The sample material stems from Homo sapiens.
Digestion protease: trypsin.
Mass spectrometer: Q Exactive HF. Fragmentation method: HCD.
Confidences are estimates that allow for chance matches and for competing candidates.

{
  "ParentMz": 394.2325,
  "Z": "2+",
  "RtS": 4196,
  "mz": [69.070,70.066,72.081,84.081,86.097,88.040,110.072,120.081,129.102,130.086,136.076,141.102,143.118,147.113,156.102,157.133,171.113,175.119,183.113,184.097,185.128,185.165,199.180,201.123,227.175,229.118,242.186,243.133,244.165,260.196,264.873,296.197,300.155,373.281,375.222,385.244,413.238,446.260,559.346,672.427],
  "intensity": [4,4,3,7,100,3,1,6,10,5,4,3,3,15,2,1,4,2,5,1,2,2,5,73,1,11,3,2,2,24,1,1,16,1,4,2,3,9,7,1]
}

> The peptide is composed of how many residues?
The peptide is 7 residues long.

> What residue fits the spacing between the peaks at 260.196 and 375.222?
Gap of 115.026 observed, consistent with residue mass 115.027 for aspartate (D).

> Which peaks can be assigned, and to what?
147.113 y1 +K
260.196 y2 +L
375.222 y3 +D
446.260 y4 +A
559.346 y5 +I
672.427 y6 +L
229.118 b2 +DL
413.238 b4 +IA
129.102 y1-H2O
130.086 y1-NH3
242.186 y2-H2O
88.040 a1
201.123 a2
385.244 a4
157.133 IA-CO internal
185.128 IA internal
199.180 LI-CO internal
227.175 LI internal
300.155 IAD internal
84.081 immonium K-NH3
86.097 immonium L/I

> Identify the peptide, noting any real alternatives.
1. DLIADLK | confident, 99%

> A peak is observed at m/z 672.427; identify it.
mz=672.427; ion=y6; description=the last 6 residues (LIADLK), charge 1+

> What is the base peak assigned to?
The peak at m/z 86.097 comes from immonium L/I, that is, the immonium ion of leucine or isoleucine.